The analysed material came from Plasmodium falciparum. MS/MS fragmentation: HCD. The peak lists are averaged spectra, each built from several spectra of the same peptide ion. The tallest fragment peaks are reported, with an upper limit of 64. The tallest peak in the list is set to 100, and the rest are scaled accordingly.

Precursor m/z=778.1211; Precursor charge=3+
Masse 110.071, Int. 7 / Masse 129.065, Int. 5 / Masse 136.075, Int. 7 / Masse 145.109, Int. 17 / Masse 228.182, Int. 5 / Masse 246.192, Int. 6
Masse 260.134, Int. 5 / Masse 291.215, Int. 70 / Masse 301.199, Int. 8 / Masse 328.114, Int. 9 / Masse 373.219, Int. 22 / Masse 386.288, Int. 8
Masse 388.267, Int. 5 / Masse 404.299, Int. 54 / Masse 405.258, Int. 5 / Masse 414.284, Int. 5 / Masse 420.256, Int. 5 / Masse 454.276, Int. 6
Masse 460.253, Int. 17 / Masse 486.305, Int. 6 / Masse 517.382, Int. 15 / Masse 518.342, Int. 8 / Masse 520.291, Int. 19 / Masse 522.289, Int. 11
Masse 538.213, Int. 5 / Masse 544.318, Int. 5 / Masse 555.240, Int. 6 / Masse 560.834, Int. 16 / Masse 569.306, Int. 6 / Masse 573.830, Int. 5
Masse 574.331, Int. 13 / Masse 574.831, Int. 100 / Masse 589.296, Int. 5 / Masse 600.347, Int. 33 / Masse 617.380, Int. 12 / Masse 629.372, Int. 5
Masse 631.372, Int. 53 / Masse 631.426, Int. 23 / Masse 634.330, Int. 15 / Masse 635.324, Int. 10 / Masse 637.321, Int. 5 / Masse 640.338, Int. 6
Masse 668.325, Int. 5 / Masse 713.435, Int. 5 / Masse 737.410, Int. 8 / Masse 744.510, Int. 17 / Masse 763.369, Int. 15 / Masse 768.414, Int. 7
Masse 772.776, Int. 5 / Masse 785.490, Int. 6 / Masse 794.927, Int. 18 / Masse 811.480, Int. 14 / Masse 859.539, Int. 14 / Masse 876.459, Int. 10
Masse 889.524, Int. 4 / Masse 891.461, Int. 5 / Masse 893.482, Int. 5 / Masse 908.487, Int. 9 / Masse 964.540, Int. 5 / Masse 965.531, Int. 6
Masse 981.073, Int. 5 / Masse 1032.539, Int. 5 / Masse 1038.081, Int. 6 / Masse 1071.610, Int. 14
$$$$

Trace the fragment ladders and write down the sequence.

The precursor has m/z 778.1211 and charge 3+, which gives a neutral mass of 2331.341 Da.

y series (read from the C-terminus; start 19.018, water plus a proton):
y1 291.215: +272.197 = K(+144.10)
y2 404.299: +113.084 = L/I
y3 517.382: +113.083 = L/I
y4 631.426: +114.044 = N
y5 744.510: +113.084 = L/I
y6 859.539: +115.029 = D
y8 1071.610: +212.071 = tentatively D + P, order unknown
The whole peptide (MH+) lies 1260.74 above the last y ion, matching residues not identified by this step

b series (read from the N-terminus; start 1.007, a proton):
b2 373.219: +372.212 = tentatively D + L/I, or E + V, or M + P, after taking off the terminal +144.10, order unknown
b3 520.291: +147.072 = F
b4 634.330: +114.039 = N
b5 763.369: +129.039 = E
b6 876.459: +113.090 = L/I

Across the two ladders, b 876.459 to the complement of y 1071.610: 385.29 = tentatively K(+144.10) + L/I, order unknown

Partial sequence: [372.212]FNEL[385.29][212.071]DLNLLK[iTRAQ4plex]. Any L could be I.

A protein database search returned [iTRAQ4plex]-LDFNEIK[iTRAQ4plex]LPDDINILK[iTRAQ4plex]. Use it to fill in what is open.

Gap 372.212 -> [iTRAQ4plex]-LD (372.213)
Gap 385.29 -> K[iTRAQ4plex]L (385.281)
Gap 212.071 -> PD (212.080)
Its calculated mass is 2331.342 Da, and the precursor gives 2331.341.

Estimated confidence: near certain
Fragment matches:
- b7^2, 574.831
- y1, 291.215
- y2, 404.299
- b8^2, 631.372
- y4, 631.426
- b2, 373.219
- b3, 520.291
- b11^2, 794.927
- y5, 744.510
- intact tag, 145.109
- b5, 763.369
- b4, 634.330
- y3, 517.382
- y8, 1071.610
- y6, 859.539
- b4+i, 635.324
- b6, 876.459
- int PDD, 328.114
- b13^2, 908.487
- b10^2, 737.410
- y2-H2O, 386.288
- y11^2, 785.490
- int PDDIN, 555.240
- y15^2, 1038.081
- int PDDINI, 668.325
- int NEIK[iTRAQ4plex], 629.372